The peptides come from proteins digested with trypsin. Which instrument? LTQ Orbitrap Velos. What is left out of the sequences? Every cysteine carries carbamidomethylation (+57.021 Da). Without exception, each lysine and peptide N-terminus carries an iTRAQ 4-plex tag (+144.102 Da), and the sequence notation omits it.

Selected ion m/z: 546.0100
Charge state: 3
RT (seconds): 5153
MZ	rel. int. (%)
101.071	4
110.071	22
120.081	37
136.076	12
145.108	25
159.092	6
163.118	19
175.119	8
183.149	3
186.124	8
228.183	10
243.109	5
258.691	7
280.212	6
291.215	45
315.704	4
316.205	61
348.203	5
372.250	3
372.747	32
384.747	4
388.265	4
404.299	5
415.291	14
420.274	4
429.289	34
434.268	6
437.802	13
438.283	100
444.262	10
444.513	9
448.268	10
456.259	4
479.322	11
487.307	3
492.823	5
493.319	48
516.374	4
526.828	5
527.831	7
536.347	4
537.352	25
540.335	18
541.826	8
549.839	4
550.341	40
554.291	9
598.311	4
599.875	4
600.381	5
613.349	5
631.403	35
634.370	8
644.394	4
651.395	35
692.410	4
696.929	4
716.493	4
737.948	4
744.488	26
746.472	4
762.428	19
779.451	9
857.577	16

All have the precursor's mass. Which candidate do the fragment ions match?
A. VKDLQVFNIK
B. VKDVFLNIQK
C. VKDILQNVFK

C, VKDILQNVFK. The matched b and y ions number 9 for A, 6 for B and 17 for C.

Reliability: confident
Assigned peaks:
mz,ion
291.215,y1
438.283,y2
537.352,y3
651.395,y4
779.451,y5
696.929,y9^2
516.374,b2
258.691,b2^2
631.403,b3
316.205,b3^2
744.488,b4
372.747,b4^2
857.577,b5
429.289,b5^2
493.319,b6^2
550.341,b7^2
599.875,b8^2
420.274,y2-H2O
634.370,y4-NH3
762.428,y5-NH3
541.826,b7-NH3^2
716.493,a4
540.335,parent-NH3^3
243.109,int(QN)
101.071,imm(Q)
120.081,imm(F)
145.108,tag ion
600.381,b8^2 iso1